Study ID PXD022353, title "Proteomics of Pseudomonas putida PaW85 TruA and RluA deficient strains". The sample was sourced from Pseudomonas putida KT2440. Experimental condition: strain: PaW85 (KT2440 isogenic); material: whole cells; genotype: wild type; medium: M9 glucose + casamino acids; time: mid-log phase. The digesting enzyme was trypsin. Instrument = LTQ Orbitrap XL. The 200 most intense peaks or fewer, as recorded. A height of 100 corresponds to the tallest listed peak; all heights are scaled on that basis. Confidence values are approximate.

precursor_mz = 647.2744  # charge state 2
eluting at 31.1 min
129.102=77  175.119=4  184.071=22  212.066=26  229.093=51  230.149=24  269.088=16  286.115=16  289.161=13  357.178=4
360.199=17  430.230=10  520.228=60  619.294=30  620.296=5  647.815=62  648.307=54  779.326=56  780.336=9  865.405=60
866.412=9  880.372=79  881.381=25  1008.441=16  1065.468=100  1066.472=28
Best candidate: NNGQTC(cam)VC(cam)ANR
Conf.: firm, 99%
Modifications: carbamidomethylation on C6 and carbamidomethylation on C8
Formula: C47H80N20O19S2
Calculated mass: 1292.5350 Da
Error: -0.6 ppm
Matched intensity: 63%
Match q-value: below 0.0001
Protein match: Glutarate-semialdehyde dehydrogenase (davD, Q88RC0)
Protein's organism: Pseudomonas putida
Order not shown by the fragments: none
Peak labels:
1065.468  y9
880.372  y7
520.228  y4
779.326  y6
229.093  b2
619.294  y5
1066.472  y9 isotope
212.066  b2-NH3
881.381  y7 isotope
360.199  y3
286.115  b3
269.088  b3-NH3
1008.441  y8
289.161  y2
780.336  y6 isotope
620.296  y5 isotope
175.119  y1